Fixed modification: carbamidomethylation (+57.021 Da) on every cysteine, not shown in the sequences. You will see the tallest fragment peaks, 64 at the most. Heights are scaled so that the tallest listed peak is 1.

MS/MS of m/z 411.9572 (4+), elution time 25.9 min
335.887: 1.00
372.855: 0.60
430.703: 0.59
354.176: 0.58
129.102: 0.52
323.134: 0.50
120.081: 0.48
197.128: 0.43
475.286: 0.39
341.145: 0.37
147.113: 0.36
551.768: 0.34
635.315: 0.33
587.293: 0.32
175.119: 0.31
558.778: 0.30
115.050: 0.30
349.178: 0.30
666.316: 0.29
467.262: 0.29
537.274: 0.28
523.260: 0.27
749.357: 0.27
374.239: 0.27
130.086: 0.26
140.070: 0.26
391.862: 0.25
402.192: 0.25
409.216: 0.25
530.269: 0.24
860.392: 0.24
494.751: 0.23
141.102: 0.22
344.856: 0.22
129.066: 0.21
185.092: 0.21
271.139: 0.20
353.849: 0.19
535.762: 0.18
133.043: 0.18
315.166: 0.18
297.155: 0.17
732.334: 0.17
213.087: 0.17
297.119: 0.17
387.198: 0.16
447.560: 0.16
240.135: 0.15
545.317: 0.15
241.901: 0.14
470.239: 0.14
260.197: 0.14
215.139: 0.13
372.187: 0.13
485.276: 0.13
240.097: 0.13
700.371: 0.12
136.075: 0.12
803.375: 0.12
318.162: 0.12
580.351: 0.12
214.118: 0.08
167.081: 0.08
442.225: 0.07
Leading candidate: ETQIAK[GG]GHEQSFR 0.99
Bond coverage: 8 of 12
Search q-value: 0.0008
Precursor neutral mass: 1643.800 Da
Stretches of unproven order: E1-I4, S11-F12
Assignments: 175.119 y1; 409.216 y3; 537.274 y4; 666.316 y5; 803.375 y6; 402.192 y6 2+; 860.392 y7; 430.703 y7 2+; 551.768 y8 2+; 587.293 y9 2+; 391.862 y9 3+; 635.315 y10-NH3 2+; 213.087 b2-H2O; 341.145 b3-H2O; 120.081 immonium F

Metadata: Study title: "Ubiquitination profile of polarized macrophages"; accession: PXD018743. Sample from Mus musculus. The sample: material: macrophages; treatment: lipopolysaccharide; extract: K-ε-GG ubiquitin remnant peptide enrichment. The protein sample was treated with trypsin for digestion. Spectra were recorded on Q Exactive using HCD fragmentation.